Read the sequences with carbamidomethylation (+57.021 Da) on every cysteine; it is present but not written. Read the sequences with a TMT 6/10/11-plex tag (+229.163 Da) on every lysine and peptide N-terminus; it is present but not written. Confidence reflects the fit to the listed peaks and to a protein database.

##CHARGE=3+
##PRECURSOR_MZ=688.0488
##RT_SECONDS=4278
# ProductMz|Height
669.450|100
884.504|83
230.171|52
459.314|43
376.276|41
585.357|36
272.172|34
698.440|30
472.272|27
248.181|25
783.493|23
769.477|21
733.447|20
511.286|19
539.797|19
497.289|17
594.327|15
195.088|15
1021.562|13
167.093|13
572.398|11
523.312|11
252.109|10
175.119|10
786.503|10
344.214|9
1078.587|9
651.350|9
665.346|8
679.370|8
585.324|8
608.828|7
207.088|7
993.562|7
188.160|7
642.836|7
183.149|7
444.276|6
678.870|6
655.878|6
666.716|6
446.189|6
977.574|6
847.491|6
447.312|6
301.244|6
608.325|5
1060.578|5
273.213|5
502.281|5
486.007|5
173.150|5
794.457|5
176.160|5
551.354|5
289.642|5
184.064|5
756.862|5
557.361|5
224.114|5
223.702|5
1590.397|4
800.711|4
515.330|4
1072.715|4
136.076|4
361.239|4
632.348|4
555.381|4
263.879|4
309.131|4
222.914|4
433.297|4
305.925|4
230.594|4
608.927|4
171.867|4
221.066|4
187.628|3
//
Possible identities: {"NQLLADHGHNPLM(ox)K": "very high"}
PTMs: oxidation on M13
Chemical formula: C84[13C]8H150N24[15N]2O25S
Monoisotopic mass: 2061.1195 Da
Share of listed intensity explained: 65%
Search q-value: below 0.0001
Protein: Dedicator of cytokinesis protein 9 (Dock9, Q8BIK4)
Location: 1426-1439
Protein's organism: Mus musculus
Observed mass: 2061.125 Da
Order taken from the database: P11-L12
Assigned peaks:
- 669.45: y4-CH4SO
- 884.50: b6
- 230.17: whole tag
- 459.31: y2-CH4SO
- 376.28: y1
- 585.36: b3
- 698.44: b4
- 472.27: b2
- 783.49: y5-CH4SO
- 769.48: b5
- 733.45: y4
- 511.29: b7++
- 539.80: b8++
- 1021.56: b7
- 572.40: y3-CH4SO
- 523.31: y2
- 344.21: b1
- 1078.59: b8
- 665.35: b10++
- 608.83: b9++ isotope
- 993.56: a7
- 444.28: a2
- 666.72: parent-CH4SO+++
- 446.19: int. HGHN
- 977.57: y7-CH4SO
- 847.49: y5
- 608.33: b9++
- 1060.58: b8-H2O
- 502.28: b7-H2O++
- 557.36: a3
- 309.13: int. GHN

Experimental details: Species of origin: Mus musculus. Experimental condition: material: spinal cord, Triton X-100 insoluble fraction; extract: 0.5% Triton X-100 insoluble fraction. Cleavage enzyme: trypsin. MS instrument: Orbitrap Fusion Lumos.